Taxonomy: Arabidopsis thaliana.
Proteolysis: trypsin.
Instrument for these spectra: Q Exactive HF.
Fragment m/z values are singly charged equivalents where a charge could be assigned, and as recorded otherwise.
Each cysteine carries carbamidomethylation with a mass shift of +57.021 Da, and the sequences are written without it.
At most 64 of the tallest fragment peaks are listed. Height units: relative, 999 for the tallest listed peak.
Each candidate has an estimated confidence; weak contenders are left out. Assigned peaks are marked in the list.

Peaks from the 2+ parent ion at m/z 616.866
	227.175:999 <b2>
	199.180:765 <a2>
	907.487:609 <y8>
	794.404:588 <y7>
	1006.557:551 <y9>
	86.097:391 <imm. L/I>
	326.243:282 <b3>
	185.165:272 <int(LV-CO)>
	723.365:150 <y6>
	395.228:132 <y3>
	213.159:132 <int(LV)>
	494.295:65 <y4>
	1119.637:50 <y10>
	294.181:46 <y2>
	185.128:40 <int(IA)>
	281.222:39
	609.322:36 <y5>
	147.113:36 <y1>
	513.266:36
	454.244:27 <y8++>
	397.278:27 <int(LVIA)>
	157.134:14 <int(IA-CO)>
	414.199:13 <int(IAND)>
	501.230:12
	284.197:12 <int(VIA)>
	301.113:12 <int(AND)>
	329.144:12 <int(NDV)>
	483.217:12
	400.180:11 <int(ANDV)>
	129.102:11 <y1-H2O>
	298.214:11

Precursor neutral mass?
1231.717 Da, where the mass equals 2 times (m/z − 1.00728).

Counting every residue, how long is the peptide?
Its length is 11 residues.

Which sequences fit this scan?
1. LLVIANDVTFK 99%

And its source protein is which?
Acetyl-CoA carboxylase 1 (ACC1, Q38970), residues 1595 to 1605 (other genes whose proteins hold it: 3).

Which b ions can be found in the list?
b2 and b3.

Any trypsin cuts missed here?
No missed sites.

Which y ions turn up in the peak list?
y1, y2, y3, y4, y5, y6, y7, y8, y9 and y10.